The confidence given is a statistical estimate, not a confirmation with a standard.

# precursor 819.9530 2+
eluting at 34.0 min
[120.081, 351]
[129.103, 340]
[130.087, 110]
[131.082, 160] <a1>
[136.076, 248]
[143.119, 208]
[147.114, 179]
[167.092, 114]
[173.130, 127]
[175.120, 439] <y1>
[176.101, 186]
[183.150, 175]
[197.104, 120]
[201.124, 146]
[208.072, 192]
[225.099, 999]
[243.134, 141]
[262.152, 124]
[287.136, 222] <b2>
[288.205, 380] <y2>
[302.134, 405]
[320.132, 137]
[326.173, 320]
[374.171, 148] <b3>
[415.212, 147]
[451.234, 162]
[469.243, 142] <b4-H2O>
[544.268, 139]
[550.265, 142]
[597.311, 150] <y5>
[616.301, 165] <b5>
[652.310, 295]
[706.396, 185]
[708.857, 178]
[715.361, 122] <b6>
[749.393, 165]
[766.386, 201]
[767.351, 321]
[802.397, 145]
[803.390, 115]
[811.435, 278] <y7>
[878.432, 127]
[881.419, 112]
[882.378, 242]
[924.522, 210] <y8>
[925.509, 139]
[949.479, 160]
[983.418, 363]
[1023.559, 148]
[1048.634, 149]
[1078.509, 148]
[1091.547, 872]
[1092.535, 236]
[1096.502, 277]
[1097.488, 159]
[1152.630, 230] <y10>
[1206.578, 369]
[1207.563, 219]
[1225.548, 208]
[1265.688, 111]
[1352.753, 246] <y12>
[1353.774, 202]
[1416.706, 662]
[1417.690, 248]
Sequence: [+57.0215]-TQSIEVLTLHGDIR, favoured
Observed mass: 1637.891 Da

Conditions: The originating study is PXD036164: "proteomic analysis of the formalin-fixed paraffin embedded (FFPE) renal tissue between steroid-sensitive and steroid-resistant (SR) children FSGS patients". The sample analysed here came from Homo sapiens. The sample: material: kidney biopsy, formalin-fixed paraffin-embedded; clinical group: focal segmental glomerulosclerosis (children). The protein sample was treated with trypsin for digestion. Acquisition details: instrument Q Exactive HF, fragmentation HCD.